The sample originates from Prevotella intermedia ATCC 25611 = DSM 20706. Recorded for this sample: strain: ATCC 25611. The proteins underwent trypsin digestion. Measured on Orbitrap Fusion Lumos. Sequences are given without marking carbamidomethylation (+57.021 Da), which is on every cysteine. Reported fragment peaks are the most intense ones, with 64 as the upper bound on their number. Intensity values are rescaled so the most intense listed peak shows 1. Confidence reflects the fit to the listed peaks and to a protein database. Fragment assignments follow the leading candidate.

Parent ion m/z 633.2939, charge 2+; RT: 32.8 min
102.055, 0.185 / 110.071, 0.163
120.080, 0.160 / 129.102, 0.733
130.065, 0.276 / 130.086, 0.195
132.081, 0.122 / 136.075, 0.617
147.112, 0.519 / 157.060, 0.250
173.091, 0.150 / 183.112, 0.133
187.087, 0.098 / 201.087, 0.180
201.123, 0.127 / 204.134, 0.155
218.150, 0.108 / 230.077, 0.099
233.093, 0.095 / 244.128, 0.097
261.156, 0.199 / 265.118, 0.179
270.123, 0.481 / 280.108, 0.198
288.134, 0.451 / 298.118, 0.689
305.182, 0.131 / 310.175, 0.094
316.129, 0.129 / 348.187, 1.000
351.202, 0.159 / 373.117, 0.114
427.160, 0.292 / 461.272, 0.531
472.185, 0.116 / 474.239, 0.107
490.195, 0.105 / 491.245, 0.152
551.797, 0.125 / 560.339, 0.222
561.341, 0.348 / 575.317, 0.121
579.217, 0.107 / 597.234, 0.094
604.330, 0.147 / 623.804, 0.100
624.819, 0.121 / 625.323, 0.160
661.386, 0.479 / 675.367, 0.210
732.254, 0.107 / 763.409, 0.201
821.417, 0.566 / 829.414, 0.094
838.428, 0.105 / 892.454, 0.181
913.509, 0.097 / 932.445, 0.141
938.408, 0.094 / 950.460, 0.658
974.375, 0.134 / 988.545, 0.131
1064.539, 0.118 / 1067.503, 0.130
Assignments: 102.06: a1, 129.10: y1-H2O, 130.09: y1-NH3, 147.11: y1, 183.11: internal TV-H2O, 201.12: internal TV, 244.13: y2-NH3, 261.16: y2, 288.13: a2, 298.12: b2-H2O, 316.13: b2, 348.19: y3, 427.16: b3-H2O, 461.27: y4, 474.24: internal CTVI, 490.20: internal ECTV, 560.34: y5, 661.39: y6, 821.42: y7, 932.45: y8-H2O, 950.46: y8
Candidate: EWECTVISNK (prob. 0.99)
PTMs: only the fixed ones
Formula: C54H84N14O19S
Theoretical neutral mass: 1264.5758 Da
Error: -2.0 ppm
Matched intensity: 52%
Bonds covered: 8 of 9
From protein: Na(+)-translocating NADH-quinone reductase subunit F (nqrF, A0A2A6EE71)
Location: 131-140
Taxon: Prevotella intermedia
Precursor neutral mass: 1264.573 Da